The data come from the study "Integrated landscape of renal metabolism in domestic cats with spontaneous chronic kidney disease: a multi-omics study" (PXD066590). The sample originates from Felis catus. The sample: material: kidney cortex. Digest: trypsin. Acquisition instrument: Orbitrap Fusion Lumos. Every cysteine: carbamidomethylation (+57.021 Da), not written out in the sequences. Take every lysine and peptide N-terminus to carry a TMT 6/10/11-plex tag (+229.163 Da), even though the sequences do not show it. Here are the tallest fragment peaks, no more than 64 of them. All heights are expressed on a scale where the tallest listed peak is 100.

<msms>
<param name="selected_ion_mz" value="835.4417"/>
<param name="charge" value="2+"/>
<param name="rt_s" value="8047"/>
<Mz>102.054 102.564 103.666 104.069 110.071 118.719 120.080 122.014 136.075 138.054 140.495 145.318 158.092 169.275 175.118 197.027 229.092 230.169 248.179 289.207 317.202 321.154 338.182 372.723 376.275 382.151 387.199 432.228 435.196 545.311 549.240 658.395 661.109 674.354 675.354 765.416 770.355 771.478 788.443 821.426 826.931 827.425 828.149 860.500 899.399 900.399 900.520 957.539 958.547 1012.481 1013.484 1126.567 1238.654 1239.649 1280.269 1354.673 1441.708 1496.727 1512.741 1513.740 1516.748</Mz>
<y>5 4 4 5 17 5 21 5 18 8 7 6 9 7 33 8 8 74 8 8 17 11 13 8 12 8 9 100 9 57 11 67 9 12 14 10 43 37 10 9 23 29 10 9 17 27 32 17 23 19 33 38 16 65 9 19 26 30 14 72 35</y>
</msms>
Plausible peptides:
1. SDLLLEGFNNYR (99%)
Monoisotopic mass: 1668.8674 Da; Mass error: +0.9 ppm; Intensity explained: 54%; Backbone bonds with an ion: 9 of 11; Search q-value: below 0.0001; Protein: Myosin heavy chain 10 (MYH10, A0ABI7Z1Y0); Residues: 297-308; Organism: Felis catus; Measured neutral mass: 1668.869 Da; Residues the ladder does not order: F8-N10
Peak annotations:
ion	m/z
immonium E	102.05
immonium F	120.08
immonium Y	136.08
y_1-NH3	158.09
y_1	175.12
internal-NN	229.09
tag ion	230.17
a_1	289.21
b_1	317.20
y_2-NH3	321.15
y_2	338.18
b_2	432.23
y_3-NH3	435.20
b_3	545.31
y_4-NH3	549.24
b_4	658.40
y_6	770.36
b_5	771.48
parent-NH3^2	826.93
parent-NH3^2 isotope	827.43
y_7	899.40
b_6	900.52
b_7	957.54
y_8	1012.48
y_10	1238.65